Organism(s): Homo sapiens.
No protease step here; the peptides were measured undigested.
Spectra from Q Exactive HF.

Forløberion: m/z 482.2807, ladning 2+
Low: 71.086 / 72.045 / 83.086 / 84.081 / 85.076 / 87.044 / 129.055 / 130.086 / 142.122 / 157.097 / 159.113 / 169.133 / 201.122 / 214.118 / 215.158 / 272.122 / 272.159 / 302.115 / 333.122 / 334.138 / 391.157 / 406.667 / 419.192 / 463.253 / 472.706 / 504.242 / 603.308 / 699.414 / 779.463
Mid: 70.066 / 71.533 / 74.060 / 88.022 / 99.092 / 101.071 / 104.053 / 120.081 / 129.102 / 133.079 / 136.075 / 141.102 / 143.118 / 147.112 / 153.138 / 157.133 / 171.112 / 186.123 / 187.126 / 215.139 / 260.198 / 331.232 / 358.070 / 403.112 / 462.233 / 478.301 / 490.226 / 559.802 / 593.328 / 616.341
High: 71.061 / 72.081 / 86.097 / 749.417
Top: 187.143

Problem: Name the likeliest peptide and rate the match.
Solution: TIGVDFALK
Match probability: 99%
Alternatives: none close

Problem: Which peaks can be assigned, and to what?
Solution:
72.081	imm. V
74.060	a1
84.081	imm. K-NH3
86.097	imm. L/I
120.081	imm. F
129.102	y1-H2O
130.086	y1-NH3
143.118	IG-CO internal
147.112	y1
157.097	GV internal
171.112	IG internal
187.143	a2
215.139	b2
260.198	y2
272.122	GVD internal
272.159	b3
331.232	y3
334.138	DFA internal
419.192	GVDF internal
478.301	y4
593.328	y5
749.417	y7

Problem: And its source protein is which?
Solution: Ras-related protein Rab-32 (RAB32, Q13637), residues 57 to 65; it is shared, with other genes numbering 1.